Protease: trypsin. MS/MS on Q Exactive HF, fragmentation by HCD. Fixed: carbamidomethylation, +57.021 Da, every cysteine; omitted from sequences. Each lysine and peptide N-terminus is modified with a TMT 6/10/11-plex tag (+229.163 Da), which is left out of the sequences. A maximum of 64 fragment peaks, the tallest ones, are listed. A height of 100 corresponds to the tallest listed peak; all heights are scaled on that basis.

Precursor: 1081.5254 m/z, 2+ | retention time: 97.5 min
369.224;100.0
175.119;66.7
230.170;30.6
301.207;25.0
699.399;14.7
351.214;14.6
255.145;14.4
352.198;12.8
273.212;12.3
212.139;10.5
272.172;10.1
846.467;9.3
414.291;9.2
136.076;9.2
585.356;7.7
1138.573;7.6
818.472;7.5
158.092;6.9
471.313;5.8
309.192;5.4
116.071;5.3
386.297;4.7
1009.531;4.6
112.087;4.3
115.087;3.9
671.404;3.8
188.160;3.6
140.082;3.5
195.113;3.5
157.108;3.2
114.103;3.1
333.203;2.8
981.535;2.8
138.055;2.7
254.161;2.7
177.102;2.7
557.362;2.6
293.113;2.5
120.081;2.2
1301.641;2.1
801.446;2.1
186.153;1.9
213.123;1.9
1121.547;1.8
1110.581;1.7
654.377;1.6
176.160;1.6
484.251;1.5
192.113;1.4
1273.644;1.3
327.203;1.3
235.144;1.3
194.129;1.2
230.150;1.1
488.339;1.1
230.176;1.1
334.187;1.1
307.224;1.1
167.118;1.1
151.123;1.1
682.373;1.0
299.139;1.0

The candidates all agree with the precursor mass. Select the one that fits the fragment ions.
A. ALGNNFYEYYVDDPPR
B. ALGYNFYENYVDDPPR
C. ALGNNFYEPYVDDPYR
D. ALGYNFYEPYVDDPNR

Option A. b and y ions with a match: 13 for A, 8 for B, 9 for C and 4 for D.

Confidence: confident, 99%
Marked peaks: 112.087 = Imm-R-NH3, 120.081 = Imm-F, 136.076 = Imm-Y, 157.108 = y1-H2O, 158.092 = y1-NH3, 167.118 = int(PP-CO), 175.119 = y1, 195.113 = int(PP), 230.170 = tag ion, 254.161 = y2-H2O, 255.145 = y2-NH3, 272.172 = y2, 273.212 = a1, 293.113 = int(YE), 301.207 = b1, 351.214 = y3-H2O, 352.198 = y3-NH3, 369.224 = y3, 386.297 = a2, 414.291 = b2, 471.313 = b3, 484.251 = y4, 557.362 = a4, 585.356 = b4, 671.404 = a5, 682.373 = b5-NH3, 699.399 = b5, 818.472 = a6, 846.467 = b6, 981.535 = a7, 1009.531 = b7, 1110.581 = a8, 1121.547 = b8-NH3, 1138.573 = b8, 1273.644 = a9, 1301.641 = b9